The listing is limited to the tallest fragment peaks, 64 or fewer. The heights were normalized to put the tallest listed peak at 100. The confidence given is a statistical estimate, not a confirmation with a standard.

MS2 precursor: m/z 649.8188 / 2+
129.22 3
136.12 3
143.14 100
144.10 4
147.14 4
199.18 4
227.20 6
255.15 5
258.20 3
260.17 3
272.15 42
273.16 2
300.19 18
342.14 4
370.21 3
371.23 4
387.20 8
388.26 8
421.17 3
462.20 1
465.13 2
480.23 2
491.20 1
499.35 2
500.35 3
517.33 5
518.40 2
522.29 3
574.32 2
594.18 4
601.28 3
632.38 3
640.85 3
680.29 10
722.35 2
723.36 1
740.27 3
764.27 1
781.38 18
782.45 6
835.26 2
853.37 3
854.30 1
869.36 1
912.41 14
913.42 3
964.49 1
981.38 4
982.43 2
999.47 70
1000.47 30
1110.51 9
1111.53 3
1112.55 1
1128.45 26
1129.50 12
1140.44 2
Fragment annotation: 136.12 -> imm. Y; 143.14 -> a1; 147.14 -> y1; 260.17 -> y2; 272.15 -> a2; 300.19 -> b2; 371.23 -> y3-NH3; 387.20 -> b3; 388.26 -> y3; 499.35 -> y4-H2O; 517.33 -> y4; 518.40 -> y4 13C; 601.28 -> b5-H2O; 640.85 -> p-H2O++; 680.29 -> y5; 781.38 -> y6; 912.41 -> y7; 913.42 -> y7 13C; 981.38 -> y8-H2O; 999.47 -> y8; 1000.47 -> y8 13C; 1110.51 -> y9-H2O; 1128.45 -> y9; 1129.50 -> y9 13C
Leading candidate: (cam)-LESMTYEQLK [likely]

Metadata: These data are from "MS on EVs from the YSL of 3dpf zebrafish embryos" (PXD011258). The analysed material came from Danio rerio. Conditions of this sample: material: extracellular vesicles. Protease for the digest: trypsin. Spectra from LTQ Orbitrap, fragmentation method HCD. Fragment m/z values are accurate only to about 0.5.